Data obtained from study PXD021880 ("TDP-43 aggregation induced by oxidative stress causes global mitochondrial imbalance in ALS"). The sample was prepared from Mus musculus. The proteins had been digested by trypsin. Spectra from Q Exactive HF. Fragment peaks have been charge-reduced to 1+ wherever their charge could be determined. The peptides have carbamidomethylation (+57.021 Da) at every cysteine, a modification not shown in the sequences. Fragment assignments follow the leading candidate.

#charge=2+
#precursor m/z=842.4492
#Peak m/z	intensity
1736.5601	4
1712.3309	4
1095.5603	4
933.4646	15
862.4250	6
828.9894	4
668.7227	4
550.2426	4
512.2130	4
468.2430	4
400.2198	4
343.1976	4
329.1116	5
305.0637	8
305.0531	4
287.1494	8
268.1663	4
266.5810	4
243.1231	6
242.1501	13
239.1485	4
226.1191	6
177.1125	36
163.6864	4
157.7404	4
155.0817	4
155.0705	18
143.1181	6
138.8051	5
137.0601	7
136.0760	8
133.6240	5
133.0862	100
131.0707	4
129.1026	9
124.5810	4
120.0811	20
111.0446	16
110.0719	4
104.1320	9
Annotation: y1-18 = 129.1026, b3 = 242.1501, y7 = 862.4250, y8 = 933.4646
ID: AGIEGPLLASEVERDK - low
Observed mass: 1682.884 Da